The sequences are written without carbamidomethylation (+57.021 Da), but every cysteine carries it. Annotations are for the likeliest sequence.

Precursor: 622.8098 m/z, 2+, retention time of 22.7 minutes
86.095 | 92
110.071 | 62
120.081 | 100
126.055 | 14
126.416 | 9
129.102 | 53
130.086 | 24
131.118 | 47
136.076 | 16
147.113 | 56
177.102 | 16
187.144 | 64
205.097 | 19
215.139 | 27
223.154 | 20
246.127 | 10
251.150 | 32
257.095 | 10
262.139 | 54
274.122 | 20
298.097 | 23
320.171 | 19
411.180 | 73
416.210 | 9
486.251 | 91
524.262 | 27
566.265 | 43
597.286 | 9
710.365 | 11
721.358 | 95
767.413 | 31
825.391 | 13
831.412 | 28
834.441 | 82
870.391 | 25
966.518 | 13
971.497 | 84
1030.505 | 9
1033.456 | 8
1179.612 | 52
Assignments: 86.10 imm L/I | 110.07 imm H | 129.10 y1-H2O | 130.09 y1-NH3 | 147.11 y1 | 223.15 int HL-CO | 246.13 a2 | 251.15 int HL | 262.14 y2 | 274.12 b2 | 298.10 int CH | 411.18 b3 | 486.25 y8++ | 524.26 b4 | 566.27 y9++ | 721.36 y6 | 834.44 y7 | 870.39 b7 | 971.50 y8
Shortlist:
* LCHLMTNIDK (99%)
Elemental formula: C52H89N15O16S2 | Monoisotopic mass: 1243.6053 Da | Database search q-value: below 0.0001 | Organism: Sordaria macrospora | Order taken from the database: M5-N7

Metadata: The sample under study is from Sordaria macrospora. The sample: strain: R19027 (wild type); genotype: wild type; genome: PRJNA391581; material: mycelium; time: 7 days; medium: BMM liquid medium; method: trypsin digestion, pH 8. The digestion used trypsin.